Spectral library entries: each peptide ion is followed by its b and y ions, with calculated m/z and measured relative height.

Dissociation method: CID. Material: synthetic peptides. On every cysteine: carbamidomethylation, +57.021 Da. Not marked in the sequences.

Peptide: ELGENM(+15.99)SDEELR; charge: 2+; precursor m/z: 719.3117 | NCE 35
<peaks>
243.13[3] "b2"
288.20[25] "y2"
417.25[26] "y3"
429.20[3] "b4"
448.19[4] "y7++"
505.22[25] "y8++"
543.24[4] "b5"
546.29[29] "y4"
569.74[6] "y9++"
598.25[100] "y10++"
654.79[14] "y11++"
661.32[29] "y5"
690.28[6] "b6"
748.35[76] "y6"
777.31[2] "b7"
892.34[6] "b8"
895.38[44] "y7"
1009.43[77] "y8"
1021.38[4] "b9"
1138.47[5] "y9"
1150.42[6] "b10"
1195.49[25] "y10"
1263.50[3] "b11"
</peaks>

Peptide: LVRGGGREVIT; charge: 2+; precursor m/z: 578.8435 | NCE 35
<peaks>
213.16[7] "b2"
233.15[5] "y2"
348.72[30] "b7++"
369.26[23] "b3"
413.24[82] "b8++"
426.28[3] "b4"
461.26[5] "y4"
462.77[82] "b9++"
472.77[16] "y9++"
483.30[3] "b5"
519.31[100] "b10++"
522.30[5] "y10++"
540.33[7] "b6"
674.38[3] "y6"
696.43[5] "b7"
731.40[10] "y7"
788.43[74] "y8"
924.54[3] "b9"
1037.62[2] "b10"
</peaks>

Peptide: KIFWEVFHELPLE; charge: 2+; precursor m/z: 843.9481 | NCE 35
<peaks>
261.14[2] "y2"
358.20[33] "y3"
389.25[1] "b3"
471.28[6] "y4"
544.29[1] "b8++"
575.33[2] "b4"
600.32[2] "y5"
608.81[6] "b9++"
649.82[2] "y10++"
665.35[15] "b10++"
704.38[5] "b5"
713.88[27] "b11++"
737.38[8] "y6"
770.42[51] "b12++"
779.90[2] "y12++"
803.45[8] "b6"
884.45[9] "y7"
950.51[6] "b7"
983.52[4] "y8"
1087.57[8] "b8"
1112.56[4] "y9"
1216.61[10] "b9"
1298.64[5] "y10"
1329.70[100] "b10"
1445.71[7] "y11"
1558.79[2] "y12"
</peaks>

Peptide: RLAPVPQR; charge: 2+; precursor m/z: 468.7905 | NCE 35
<peaks>
175.12[39] "y1"
269.18[2] "b5++"
270.19[4] "b2"
298.68[2] "y5++"
303.18[3] "y2"
317.71[1] "b6++"
334.20[1] "y6++"
341.23[12] "b3"
390.74[2] "y7++"
400.23[19] "y3"
438.28[8] "b4"
499.30[2] "y4"
537.35[100] "b5"
596.35[31] "y5"
634.40[5] "b6"
667.39[32] "y6"
762.46[46] "b7"
780.47[43] "y7"
</peaks>

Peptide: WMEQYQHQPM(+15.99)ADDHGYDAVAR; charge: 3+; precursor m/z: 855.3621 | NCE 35
<peaks>
266.15[7] "y5++"
318.13[4] "b2"
376.19[4] "y7++"
416.26[31] "y4"
444.72[29] "y8++"
447.17[11] "b3"
502.23[31] "y9++"
531.29[13] "y5"
559.75[13] "y10++"
566.24[18] "b8++"
575.23[11] "b4"
595.27[18] "y11++"
614.76[4] "b9++"
668.78[9] "y12++"
688.28[11] "b10++"
694.35[22] "y6"
717.31[100] "y13++"
723.80[18] "b11++"
738.29[20] "b5"
751.37[51] "y7"
781.31[51] "b12++"
838.83[62] "b13++"
866.35[11] "b6"
888.43[38] "y8"
907.36[24] "b14++"
913.90[9] "y16++"
935.87[4] "b15++"
995.43[36] "y17++"
1003.46[36] "y9"
1017.40[11] "b16++"
1059.46[13] "y18++"
1074.91[36] "b17++"
1110.43[11] "b18++"
1118.49[18] "y10"
1123.98[53] "y19++"
1131.47[49] "b8"
1159.97[13] "b19++"
1189.52[20] "y11"
1195.48[27] "b20++"
1336.56[9] "y12"
1375.56[4] "b10"
1433.61[16] "y13"
1446.59[7] "b11"
1561.67[13] "y14"
</peaks>

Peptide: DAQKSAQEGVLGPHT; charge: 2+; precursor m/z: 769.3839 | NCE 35
<peaks>
257.12[8] "y2"
315.13[8] "b3"
354.18[6] "y3"
405.21[4] "y8++"
411.20[30] "y4"
443.22[5] "b4"
507.75[1] "b10++"
524.28[34] "y5"
530.26[10] "b5"
601.29[8] "b6"
612.32[27] "y12++"
623.35[6] "y6"
676.35[9] "y13++"
680.37[41] "y7"
709.85[53] "b14++"
711.87[37] "y14++"
729.35[12] "b7"
809.42[23] "y8"
858.40[12] "b8"
915.42[3] "b9"
937.47[13] "y9"
1008.51[40] "y10"
1014.49[19] "b10"
1095.54[100] "y11"
1127.57[39] "b11"
1184.59[12] "b12"
1223.64[16] "y12"
1281.64[2] "b13"
</peaks>

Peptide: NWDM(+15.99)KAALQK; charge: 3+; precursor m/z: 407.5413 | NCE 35
<peaks>
147.11[5] "y1"
265.67[3] "y5++"
275.17[3] "y2"
301.13[25] "b2"
329.72[5] "y6++"
346.15[3] "b5++"
381.67[3] "b6++"
388.26[28] "y3"
403.23[8] "y7++"
416.16[10] "b3"
417.18[3] "b7++"
459.29[18] "y4"
460.75[100] "y8++"
530.33[13] "y5"
537.76[3] "b9++"
553.79[28] "y9++"
658.42[3] "y6"
</peaks>

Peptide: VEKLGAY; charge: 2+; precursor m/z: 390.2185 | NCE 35
<peaks>
182.08[13] "y1"
229.12[35] "b2"
253.12[2] "y2"
310.14[1] "y3"
357.21[1] "b3"
423.22[4] "y4"
470.30[3] "b4"
527.32[3] "b5"
551.32[100] "y5"
598.36[16] "b6"
680.36[41] "y6"
</peaks>

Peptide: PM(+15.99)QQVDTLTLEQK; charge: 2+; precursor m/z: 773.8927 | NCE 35
<peaks>
245.10[18] "b2"
275.17[13] "y2"
373.15[21] "b3"
404.21[18] "y3"
474.26[5] "y8++"
501.21[26] "b4"
517.30[31] "y4"
587.82[5] "y10++"
600.28[46] "b5"
618.35[64] "y5"
651.85[15] "y11++"
715.31[64] "b6"
725.37[26] "y12++"
731.43[33] "y6"
816.36[8] "b7"
832.48[77] "y7"
929.44[28] "b8"
947.50[100] "y8"
1030.49[13] "b9"
1046.57[64] "y9"
1143.57[10] "b10"
1174.63[36] "y10"
1272.61[23] "b11"
1302.69[59] "y11"
1400.67[8] "b12"
</peaks>

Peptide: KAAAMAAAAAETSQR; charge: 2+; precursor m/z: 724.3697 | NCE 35
<peaks>
271.18[7] "b3"
303.18[4] "y2"
342.21[11] "b4"
343.69[3] "b8++"
390.21[10] "y3"
414.72[2] "b10++"
417.21[2] "y8++"
473.25[25] "b5"
488.25[2] "y10++"
491.26[37] "y4"
544.29[35] "b6"
553.77[1] "y11++"
615.33[40] "b7"
620.30[32] "y5"
624.80[1] "y13++"
637.31[1] "b14++"
660.32[2] "y14++"
686.37[41] "b8"
691.34[60] "y6"
757.40[31] "b9"
762.37[82] "y7"
828.44[20] "b10"
833.41[92] "y8"
904.45[100] "y9"
957.48[23] "b11"
975.49[98] "y10"
1058.53[6] "b12"
1106.53[44] "y11"
1145.56[3] "b13"
1177.56[20] "y12"
1248.60[23] "y13"
1273.62[4] "b14"
1319.64[20] "y14"
</peaks>